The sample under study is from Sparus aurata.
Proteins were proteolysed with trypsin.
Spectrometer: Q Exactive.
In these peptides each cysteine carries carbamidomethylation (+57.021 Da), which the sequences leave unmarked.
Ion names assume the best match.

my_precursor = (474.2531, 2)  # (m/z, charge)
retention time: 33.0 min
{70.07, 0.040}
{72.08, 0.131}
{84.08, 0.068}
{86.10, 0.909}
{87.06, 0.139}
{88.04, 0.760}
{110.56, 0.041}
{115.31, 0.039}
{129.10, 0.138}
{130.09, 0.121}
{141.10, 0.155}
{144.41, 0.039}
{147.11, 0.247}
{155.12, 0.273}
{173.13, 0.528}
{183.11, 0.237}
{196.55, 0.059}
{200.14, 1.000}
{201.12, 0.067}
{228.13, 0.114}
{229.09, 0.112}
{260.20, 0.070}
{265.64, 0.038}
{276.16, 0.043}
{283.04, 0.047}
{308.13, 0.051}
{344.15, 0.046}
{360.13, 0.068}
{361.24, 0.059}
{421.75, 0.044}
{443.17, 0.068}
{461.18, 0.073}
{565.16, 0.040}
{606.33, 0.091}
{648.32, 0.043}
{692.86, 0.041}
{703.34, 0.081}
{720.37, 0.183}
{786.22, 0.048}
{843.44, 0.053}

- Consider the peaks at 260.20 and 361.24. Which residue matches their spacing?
  The two peaks differ by 101.04; this matches threonine (T), residue mass 101.05.

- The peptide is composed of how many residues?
  It has 8 residues.

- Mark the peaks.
  200.14  a2+
86.10  imm. L/I
147.11  y1+
720.37  y6+
87.06  a1+
129.10  y1-H2O+
130.09  y1-NH3+
228.13  b2+
229.09  int(NN)
606.33  y5+
703.34  y6-NH3+
461.18  int(NNMT)
260.20  y2+
84.08  imm. K-NH3
360.13  int(NNM)
361.24  y3+

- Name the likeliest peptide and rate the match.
  NINNMTIK (98%)